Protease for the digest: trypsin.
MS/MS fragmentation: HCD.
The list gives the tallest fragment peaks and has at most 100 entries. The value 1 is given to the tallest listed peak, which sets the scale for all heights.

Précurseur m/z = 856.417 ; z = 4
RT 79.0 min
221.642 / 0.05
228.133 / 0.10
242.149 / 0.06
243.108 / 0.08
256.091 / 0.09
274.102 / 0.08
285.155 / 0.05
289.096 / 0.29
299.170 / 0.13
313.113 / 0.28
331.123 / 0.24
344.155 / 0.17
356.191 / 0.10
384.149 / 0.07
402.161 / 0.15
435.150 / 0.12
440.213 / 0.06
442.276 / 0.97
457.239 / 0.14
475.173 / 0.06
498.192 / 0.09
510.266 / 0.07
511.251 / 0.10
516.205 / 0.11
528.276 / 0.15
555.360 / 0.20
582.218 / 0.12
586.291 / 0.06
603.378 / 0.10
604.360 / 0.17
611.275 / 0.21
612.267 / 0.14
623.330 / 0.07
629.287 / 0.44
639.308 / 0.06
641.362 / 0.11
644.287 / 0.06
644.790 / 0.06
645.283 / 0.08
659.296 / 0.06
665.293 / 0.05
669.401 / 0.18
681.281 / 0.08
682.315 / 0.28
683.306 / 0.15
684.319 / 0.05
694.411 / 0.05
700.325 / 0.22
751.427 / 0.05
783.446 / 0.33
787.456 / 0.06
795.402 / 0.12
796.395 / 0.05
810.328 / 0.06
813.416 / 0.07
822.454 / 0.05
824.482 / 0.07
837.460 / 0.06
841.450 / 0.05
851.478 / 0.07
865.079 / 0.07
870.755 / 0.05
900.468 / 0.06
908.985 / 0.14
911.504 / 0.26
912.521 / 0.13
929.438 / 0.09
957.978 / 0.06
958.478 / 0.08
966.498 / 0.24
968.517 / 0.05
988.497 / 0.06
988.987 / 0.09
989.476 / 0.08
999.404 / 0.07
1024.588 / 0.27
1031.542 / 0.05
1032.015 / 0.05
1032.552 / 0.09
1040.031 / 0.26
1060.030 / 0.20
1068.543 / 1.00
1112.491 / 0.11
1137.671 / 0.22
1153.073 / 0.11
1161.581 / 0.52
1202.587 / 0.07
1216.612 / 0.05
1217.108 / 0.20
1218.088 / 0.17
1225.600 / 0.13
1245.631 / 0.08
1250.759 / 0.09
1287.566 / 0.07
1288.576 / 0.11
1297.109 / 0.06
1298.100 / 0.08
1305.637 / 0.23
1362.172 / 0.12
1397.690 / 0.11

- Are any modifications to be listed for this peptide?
  Yes, it carries carbamylation on the N-terminus and carbamidomethylation on C9.

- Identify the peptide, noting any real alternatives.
  (carb)-ETGANLAIC(cam)QWGFDDEANHLLLQNNLPAVR
ID confidence: 0.99

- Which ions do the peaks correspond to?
  1068.543 y_19++; 442.276 y_4+; 1161.581 y_20++; 629.287 b_6+; 783.446 y_7+; 289.096 C(cam)Q internal; 682.315 b_7-H2O+; 313.113 b_3-H2O+; 1024.588 y_9+; 911.504 y_8+; 1040.031 y_18++; 966.498 y_17++; 331.123 b_3+; 1305.637 y_22++; 700.325 b_7+; 1137.671 y_10+; 611.275 b_6-H2O+; 1060.030 y_19-NH3++; 555.360 y_5+; 1217.108 y_21-NH3++; 669.401 y_6+; 344.155 TGAN internal; 402.161 b_4+; 612.267 b_6-NH3+; 908.985 y_16++; 1225.600 y_21++; 299.170 ANL internal; 1362.172 y_23++; 795.402 b_8-H2O+; 435.150 GFDD internal; 516.205 b_5+; 1153.073 y_20-NH3++; 1288.576 b_11+ isotope; 1397.690 y_24++; 228.133 NL internal; 356.191 LQN internal; 498.192 b_5-H2O+; 1250.759 y_11+; 256.091 b_2-H2O+; 958.478 y_17-NH3++ isotope; 274.102 b_2+; 243.108 QN internal; 851.478 y_15++; 384.149 b_4-H2O+; 1287.566 b_11+; 813.416 b_8+; 242.149 LQ internal; 475.173 C(cam)QW internal; 900.468 y_16-NH3++; 1297.109 y_22-NH3++; 957.978 y_17-NH3++; 751.427 y_13++; 870.755 y_22+++; 1216.612 y_21-H2O++; 221.642 y_4++; 694.411 y_12++

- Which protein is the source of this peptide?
  T-complex protein 1 subunit epsilon (CCT5, P48643), residues 294 to 323.

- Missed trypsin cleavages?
  None were missed.